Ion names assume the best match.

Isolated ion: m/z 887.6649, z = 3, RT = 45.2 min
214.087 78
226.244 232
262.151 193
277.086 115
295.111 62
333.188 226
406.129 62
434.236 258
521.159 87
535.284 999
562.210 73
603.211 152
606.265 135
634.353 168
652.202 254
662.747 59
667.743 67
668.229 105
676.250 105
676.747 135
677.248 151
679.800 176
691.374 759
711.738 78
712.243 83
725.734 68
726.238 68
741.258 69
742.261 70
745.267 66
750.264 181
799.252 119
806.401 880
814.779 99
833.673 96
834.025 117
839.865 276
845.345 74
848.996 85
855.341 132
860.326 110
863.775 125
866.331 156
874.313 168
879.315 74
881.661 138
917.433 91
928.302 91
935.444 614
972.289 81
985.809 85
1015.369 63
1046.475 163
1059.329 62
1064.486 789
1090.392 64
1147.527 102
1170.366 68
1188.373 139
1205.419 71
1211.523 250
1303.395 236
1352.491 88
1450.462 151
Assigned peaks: 262.151 -> y2+; 333.188 -> y3+; 434.236 -> y4+; 535.284 -> y5+; 634.353 -> y6+; 691.374 -> y7+; 806.401 -> y8+; 935.444 -> y9+; 1064.486 -> y10+; 1211.523 -> y11+; 606.265 -> y11++; 679.800 -> y12++; 845.345 -> y15++; 562.210 -> b4+; 676.250 -> b5+; 972.289 -> b7+; 1059.329 -> b8+; 1188.373 -> b9+; 1303.395 -> b10+; 652.202 -> b10++; 1450.462 -> b11+; 725.734 -> b11++; 799.252 -> b12++; 863.775 -> b13++; 928.302 -> b14++; 985.809 -> b15++; 917.433 -> y9-H2O+; 1046.475 -> y10-H2O+; 1147.527 -> y11-CH4SO+; 745.267 -> b6-H3PO4+; 874.313 -> b7-H3PO4+; 521.159 -> b8-H2O++; 1090.392 -> b9-H3PO4+; 1170.366 -> b9-H2O+; 1205.419 -> b10-H3PO4+; 603.211 -> b10-H3PO4++; 1352.491 -> b11-H3PO4+; 676.747 -> b11-H3PO4++; 750.264 -> b12-H3PO4++; 814.779 -> b13-H3PO4++; 879.315 -> b14-H3PO4++; 866.331 -> precursor-CH4SO+++; 881.661 -> precursor-H2O+++; 277.086 -> int. M(ox)E; 295.111 -> int. FM(ox); 406.129 -> int. M(ox)EE; 677.248 -> b11-H3PO4++ 13C; 726.238 -> b11++ 13C
Proposed peptides:
1. YM(ox)HNNS(ph)ESEDFM(ox)EEDGVTTASR 98%
PTMs: oxidation on M2, phosphorylation on S6 and oxidation on M12 | Formula: C103H154N29O48PS2 | Monoisotopic mass: 2659.9680 Da | Species: Arabidopsis thaliana | Neutral mass: 2659.973 Da | Residues the ladder does not order: Y1-N4, S6-E7, S21-R22

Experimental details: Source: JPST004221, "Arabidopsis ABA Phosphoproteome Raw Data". Species sampled: Arabidopsis thaliana. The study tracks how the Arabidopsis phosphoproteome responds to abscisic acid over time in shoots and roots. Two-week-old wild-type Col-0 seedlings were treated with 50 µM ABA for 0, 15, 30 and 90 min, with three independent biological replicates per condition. Digested with trypsin. These are HCD spectra acquired on Q Exactive.